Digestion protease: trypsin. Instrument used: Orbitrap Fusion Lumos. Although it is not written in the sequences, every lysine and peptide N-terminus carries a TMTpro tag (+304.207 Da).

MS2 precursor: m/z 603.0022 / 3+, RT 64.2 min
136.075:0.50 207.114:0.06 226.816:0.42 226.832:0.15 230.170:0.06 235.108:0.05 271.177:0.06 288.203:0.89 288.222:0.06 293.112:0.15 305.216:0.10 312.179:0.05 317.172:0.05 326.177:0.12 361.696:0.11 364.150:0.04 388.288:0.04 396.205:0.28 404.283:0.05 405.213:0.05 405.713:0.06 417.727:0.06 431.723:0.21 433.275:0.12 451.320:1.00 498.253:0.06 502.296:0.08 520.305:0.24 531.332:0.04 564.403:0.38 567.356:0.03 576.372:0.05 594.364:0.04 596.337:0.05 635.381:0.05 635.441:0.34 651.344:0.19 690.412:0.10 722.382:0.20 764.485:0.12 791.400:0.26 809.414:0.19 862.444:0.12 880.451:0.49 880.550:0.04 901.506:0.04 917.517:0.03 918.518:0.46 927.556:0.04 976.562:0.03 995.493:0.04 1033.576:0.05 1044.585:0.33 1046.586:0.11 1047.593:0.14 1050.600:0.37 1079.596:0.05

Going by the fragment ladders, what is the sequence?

Converting the precursor at m/z 603.0022 (3+) to neutral mass gives 1805.985 Da.

y ladder (C-terminus first), start = water + proton (19.018):
y1 451.320: +432.302 = K(+304.21)
y2 564.403: +113.083 = L/I
y3 635.441: +71.038 = A
y4 764.485: +129.044 = E
The gap from the last y ion to the whole peptide (MH+) is 1042.51, which corresponds to residues not identified by this step

From the N-terminus, the b series, with one proton (1.007) as its origin:
b1 433.275: +432.268 = Q with the terminal +304.21
b2 520.305: +87.030 = S
b3 651.344: +131.039 = M
b4 722.382: +71.038 = A
b5 809.414: +87.032 = S
b6 880.451: +71.037 = A

Joining the ladders at b 880.451 and y 764.485: 163.06 = Y

Sequence matched: QSMASAYEAIK (theoretical mass 1805.984 Da). The ladders do not distinguish L from I.

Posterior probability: 99%
Marked peaks:
ion	m/z
immonium Y	136.075
int AY-CO	207.114
int AY	235.108
int YE	293.112
whole tag	305.216
int AYE	364.150
b1	433.275
y1	451.320
b2-H2O	502.296
b2	520.305
y2	564.403
y3	635.441
b3	651.344
b4	722.382
y4	764.485
b5-H2O	791.400
b5	809.414
b6-H2O	862.444
b6	880.451